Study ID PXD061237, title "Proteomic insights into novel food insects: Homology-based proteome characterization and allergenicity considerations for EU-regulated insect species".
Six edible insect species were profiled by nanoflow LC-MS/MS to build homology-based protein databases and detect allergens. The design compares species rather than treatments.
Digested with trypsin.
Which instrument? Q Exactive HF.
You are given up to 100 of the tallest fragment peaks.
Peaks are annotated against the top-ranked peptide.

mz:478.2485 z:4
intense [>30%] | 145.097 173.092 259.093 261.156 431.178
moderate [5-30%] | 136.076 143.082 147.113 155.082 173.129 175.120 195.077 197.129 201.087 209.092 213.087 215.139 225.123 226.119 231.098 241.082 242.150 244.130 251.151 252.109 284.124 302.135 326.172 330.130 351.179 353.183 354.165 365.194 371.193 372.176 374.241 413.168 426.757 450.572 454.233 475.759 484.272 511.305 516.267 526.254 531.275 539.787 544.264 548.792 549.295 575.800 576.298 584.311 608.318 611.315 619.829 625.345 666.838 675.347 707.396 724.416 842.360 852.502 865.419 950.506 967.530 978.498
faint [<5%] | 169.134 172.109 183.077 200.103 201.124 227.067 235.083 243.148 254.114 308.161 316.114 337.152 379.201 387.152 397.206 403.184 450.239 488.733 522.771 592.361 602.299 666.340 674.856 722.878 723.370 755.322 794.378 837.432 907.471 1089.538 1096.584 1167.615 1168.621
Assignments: y1 +K (147.113), y2 +N (261.156), y3 +L (374.241), y4 +H (511.305), y5 +N (625.345), y6 +V (724.416), y7 +K (852.502), y7(2+) (426.757), y8 +D (967.530), y8(2+) (484.272), y9 +E (1096.584), y9(2+) (548.792), y10 +A (1167.615), y10(2+) (584.311), y11(2+) +A (619.829), b2 +TA (173.092), b3 +E (302.135), b4 +E (431.178), b5 +L (544.264), y2-H2O (243.148), y2-NH3 (244.130), y5-NH3 (608.318), y8-NH3 (950.506), y8-NH3(2+) (475.759), y9-H2O(2+) (539.787), y10-NH3(2+) (575.800), y11-NH3(2+) (611.315), y12-H2O(2+) (674.856), y12-NH3(2+) (675.347), b2-H2O (155.082), b3-H2O (284.124), b4-H2O (413.168), b5-H2O (526.254), a2 (145.097), a4 (403.184), a5 (516.267), internal AA (143.082), internal QA-CO (172.109), internal AE-H2O (183.077), internal QA (200.103), internal AE (201.087), internal EE-CO (231.098), internal EE-H2O (241.082), internal LQ (242.150), internal HL (251.151), internal NH (252.109), internal EE (259.093), internal AED (316.114), internal AEE (330.130), internal VNH (351.179), internal ELQ-H2O (353.183), internal EEL-H2O (354.165), internal NHL (365.194), internal ELQ (371.193), internal EEL (372.176), internal AAED (387.152), y9(2+) M+1 (549.295), y10-NH3(2+) M+1 (576.298), y10 M+1 (1168.621)
Ranked matches:
1. TAEELQAAEDKVNHLNK (99%)
Modifications: none
Elemental formula: C80H132N24O30
Theoretical neutral mass: 1908.9541 Da
Precursor error: +5.6 ppm
Bond coverage: 15 of 16
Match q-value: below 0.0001
Protein match: Myosin heavy chain isoform L (Mhc, A0A1B1NJ80)
Position in protein: 1013-1029
Observed mass: 1908.965 Da